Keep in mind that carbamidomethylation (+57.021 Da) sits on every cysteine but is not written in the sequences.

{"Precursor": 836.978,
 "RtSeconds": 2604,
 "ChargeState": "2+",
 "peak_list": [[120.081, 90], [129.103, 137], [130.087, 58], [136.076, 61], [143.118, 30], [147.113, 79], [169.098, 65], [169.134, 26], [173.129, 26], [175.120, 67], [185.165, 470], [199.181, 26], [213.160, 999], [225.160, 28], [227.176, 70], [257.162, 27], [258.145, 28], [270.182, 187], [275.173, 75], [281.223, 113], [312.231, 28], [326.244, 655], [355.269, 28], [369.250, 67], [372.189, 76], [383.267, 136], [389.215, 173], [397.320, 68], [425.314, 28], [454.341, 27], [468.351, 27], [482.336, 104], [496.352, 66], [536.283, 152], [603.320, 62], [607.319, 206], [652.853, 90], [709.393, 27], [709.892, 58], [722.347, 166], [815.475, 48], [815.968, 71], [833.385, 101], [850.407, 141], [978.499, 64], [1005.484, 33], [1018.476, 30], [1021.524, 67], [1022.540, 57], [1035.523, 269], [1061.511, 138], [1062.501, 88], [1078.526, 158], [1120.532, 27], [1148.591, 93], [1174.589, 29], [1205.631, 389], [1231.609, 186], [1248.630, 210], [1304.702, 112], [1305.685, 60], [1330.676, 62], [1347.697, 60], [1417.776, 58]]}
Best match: no reliable match

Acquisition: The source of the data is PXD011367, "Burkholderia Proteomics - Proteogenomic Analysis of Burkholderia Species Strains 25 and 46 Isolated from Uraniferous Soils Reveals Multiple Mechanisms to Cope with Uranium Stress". The sample derives from Burkholderia sp. H5.7(2011). The sample: strain: SRS-46; genome: SAMN08567954; material: cells; treatment: untreated (no uranium); dose: 0 µM uranium; time: 1 day; medium: 4 M medium with 0.04% yeast extract. Enzymatic digestion was performed using trypsin. Instrument | Q Exactive.